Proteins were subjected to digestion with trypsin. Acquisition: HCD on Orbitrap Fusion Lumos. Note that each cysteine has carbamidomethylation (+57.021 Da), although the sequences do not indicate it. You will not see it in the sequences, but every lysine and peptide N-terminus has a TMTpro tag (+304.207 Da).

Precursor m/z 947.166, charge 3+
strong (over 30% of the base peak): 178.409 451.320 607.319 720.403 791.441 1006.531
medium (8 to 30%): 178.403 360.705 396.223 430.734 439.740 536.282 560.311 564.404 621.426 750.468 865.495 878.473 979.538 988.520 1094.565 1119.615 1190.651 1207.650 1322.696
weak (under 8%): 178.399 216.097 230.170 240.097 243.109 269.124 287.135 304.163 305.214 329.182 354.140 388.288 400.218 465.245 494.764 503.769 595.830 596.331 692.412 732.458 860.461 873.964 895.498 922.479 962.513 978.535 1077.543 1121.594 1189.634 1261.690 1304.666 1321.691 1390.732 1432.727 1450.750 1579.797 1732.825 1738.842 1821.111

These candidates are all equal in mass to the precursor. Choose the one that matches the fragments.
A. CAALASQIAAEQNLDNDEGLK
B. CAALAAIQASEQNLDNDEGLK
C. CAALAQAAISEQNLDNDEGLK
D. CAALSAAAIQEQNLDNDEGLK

The peptide is CAALASQIAAEQNLDNDEGLK (A).

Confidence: 99%
Peak annotations:
451.320 y1+
564.404 y2+
621.426 y3+
750.468 y4+
865.495 y5+
979.538 y6+
1094.565 y7+
1207.650 y8+
1321.691 y9+
465.245 b1+
536.282 b2+
607.319 b3+
720.403 b4+
791.441 b5+
878.473 b6+
1006.531 b7+
1119.615 b8+
1190.651 b9+
1261.690 b10+
1390.732 b11+
732.458 y4-H2O+
962.513 y6-NH3+
1077.543 y7-NH3+
1189.634 y8-H2O+
1304.666 y9-NH3+
1432.727 y10-NH3+
860.461 b6-H2O+
988.520 b7-H2O+
692.412 a4+
978.535 a7+
216.097 int SQ
243.109 int QN
269.124 int ASQ-H2O
287.135 int ASQ
329.182 int SQI
400.218 int LASQ
305.214 cleaved tag
1322.696 y9+ 13C